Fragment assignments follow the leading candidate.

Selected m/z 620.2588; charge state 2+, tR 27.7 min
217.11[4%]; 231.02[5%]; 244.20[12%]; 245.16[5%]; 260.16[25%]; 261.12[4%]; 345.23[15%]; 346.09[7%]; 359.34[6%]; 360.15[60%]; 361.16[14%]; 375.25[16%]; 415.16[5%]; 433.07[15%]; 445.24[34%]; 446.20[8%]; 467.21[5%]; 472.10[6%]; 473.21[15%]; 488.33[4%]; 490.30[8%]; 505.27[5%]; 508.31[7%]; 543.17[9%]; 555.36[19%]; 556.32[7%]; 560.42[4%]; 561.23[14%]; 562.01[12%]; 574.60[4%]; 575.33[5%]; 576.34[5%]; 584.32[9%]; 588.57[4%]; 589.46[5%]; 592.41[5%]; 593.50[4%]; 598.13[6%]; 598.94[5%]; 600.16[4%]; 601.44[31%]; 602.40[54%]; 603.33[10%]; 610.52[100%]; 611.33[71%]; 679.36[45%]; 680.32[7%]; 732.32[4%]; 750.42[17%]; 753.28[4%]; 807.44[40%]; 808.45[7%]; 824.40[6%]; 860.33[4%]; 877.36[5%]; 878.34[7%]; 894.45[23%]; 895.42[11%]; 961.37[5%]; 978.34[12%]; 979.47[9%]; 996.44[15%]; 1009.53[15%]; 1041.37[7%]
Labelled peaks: 679.36 y6; 807.44 y8; 894.45 y9; 750.42 y7; 345.23 y3; 433.07 b4; 1009.53 y10; 473.21 b5-NH3; 996.44 b10; 561.23 b6; 978.34 b10-H2O; 244.20 y2; 979.47 b10-H2O M+1; 543.17 b6-H2O; 508.31 y4; 878.34 b9-NH3; 808.45 y8 M+1; 680.32 y6 M+1; 346.09 b3; 472.10 b5-H2O; 231.02 b2; 505.27 y10 2+; 415.16 b4-H2O; 732.32 b8
Assignment: N[Deamidated]DDSGAGNYTPK, good, 95%
Precursor error: -1.7 ppm; Cleavages seen: 8 of 11; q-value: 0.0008; From protein: Dipeptidase (SAMN02745229_02002, A0A1M5Z768); Protein positions: 23-34; Protein's organism: Butyrivibrio fibrisolvens; Measured neutral mass: 1238.503 Da; Residues whose order the peaks leave open: N1-D2, G7-N8, P11-K12

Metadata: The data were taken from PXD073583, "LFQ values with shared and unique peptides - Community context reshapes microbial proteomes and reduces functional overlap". Enzymatic digestion was performed using trypsin. Note that fragmentation was by CID. Fragment m/z values are accurate only to about 0.5.